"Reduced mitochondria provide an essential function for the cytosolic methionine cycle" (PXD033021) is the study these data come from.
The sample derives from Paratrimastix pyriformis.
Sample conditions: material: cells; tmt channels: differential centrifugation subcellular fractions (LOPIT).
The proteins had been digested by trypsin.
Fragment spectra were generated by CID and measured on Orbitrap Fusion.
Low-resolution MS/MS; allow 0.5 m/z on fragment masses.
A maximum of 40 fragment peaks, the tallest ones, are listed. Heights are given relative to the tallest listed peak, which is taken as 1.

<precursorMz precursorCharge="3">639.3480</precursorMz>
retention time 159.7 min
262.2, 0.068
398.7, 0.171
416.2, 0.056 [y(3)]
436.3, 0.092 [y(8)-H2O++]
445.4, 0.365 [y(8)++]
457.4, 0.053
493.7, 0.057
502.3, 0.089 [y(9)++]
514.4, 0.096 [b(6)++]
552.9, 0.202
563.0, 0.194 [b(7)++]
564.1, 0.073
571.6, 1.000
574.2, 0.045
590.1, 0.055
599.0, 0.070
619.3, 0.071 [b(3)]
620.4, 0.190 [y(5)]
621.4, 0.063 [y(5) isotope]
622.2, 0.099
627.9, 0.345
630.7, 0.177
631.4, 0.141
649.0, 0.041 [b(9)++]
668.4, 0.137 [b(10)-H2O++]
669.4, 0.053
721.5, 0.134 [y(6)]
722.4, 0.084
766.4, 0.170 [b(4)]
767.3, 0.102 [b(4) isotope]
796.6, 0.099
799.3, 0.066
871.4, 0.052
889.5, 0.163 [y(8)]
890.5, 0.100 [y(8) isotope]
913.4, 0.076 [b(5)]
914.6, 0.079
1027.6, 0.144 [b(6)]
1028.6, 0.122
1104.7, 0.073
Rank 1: (tmt)-ELFFFNPATGFLQR
P(correct): 0.99
Other possibilities: n/a
Modifications: a TMT 6/10/11-plex tag on the N-terminus | Formula: C90[13C]4H135N20[15N]O22 | Calculated monoisotopic mass: 1915.0195 Da | Precursor error: +1.4 ppm | Species: Paratrimastix pyriformis | Peptide ends: one end was not made by the enzyme | Order not shown by the fragments: E1-F3, G10-F11, L12-R14